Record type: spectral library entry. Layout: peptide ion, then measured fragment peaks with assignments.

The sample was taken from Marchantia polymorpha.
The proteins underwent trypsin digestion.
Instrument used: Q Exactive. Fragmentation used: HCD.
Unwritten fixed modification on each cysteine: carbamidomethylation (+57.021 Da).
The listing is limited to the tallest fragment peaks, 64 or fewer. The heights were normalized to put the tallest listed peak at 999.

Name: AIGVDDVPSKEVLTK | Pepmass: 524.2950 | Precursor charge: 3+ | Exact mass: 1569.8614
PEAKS
1) 100.171 | 19
2) 104.071 | 40
3) 129.102 | 309 = y1-H2O
4) 130.086 | 58 = y1-NH3
5) 133.043 | 46
6) 136.076 | 53
7) 147.113 | 111 = y1
8) 157.098 | 150 = internal GV
9) 157.134 | 999 = a2
10) 171.113 | 21 = internal IG
11) 183.149 | 20
12) 185.128 | 202 = b2
13) 187.108 | 28 = internal VD-CO
14) 201.123 | 40 = internal EV-CO
15) 211.144 | 27
16) 215.102 | 24 = internal VD
17) 229.118 | 24 = internal EV
18) 230.060 | 20
19) 231.061 | 43 = internal DD
20) 234.145 | 35
21) 242.150 | 43 = b3
22) 248.161 | 86 = y2
23) 248.187 | 116
24) 272.124 | 63 = internal GVD
25) 272.171 | 40
26) 290.682 | 30
27) 295.674 | 20
28) 304.679 | 42
29) 313.188 | 32 = internal PSK
30) 330.130 | 53 = internal VDD
31) 347.225 | 55
32) 361.223 | 28
33) 369.140 | 24
34) 387.151 | 229 = internal GVDD
35) 394.125 | 25
36) 440.215 | 21
37) 441.200 | 26
38) 451.272 | 127 = y8 2+
39) 458.225 | 100
40) 460.314 | 30 = y4
41) 486.220 | 61
42) 488.287 | 72
43) 500.805 | 64 = y9 2+
44) 541.299 | 38 = internal PSKEV
45) 558.322 | 31 = y10 2+
46) 577.283 | 35
47) 589.356 | 20 = y5
48) 590.346 | 21
49) 608.351 | 43
50) 615.835 | 73 = y11 2+
51) 654.382 | 66 = internal PSKEVL
52) 665.366 | 26 = y12 2+
53) 693.878 | 266 = y13 2+
54) 704.316 | 19
55) 721.436 | 35
56) 740.346 | 95
57) 755.429 | 44
58) 804.485 | 24 = y7
59) 853.430 | 64
60) 883.528 | 19 = y8-H2O
61) 901.536 | 386 = y8
62) 966.516 | 20
63) 1000.609 | 25 = y9
64) 1230.659 | 25 = y11
Est. probability: 99%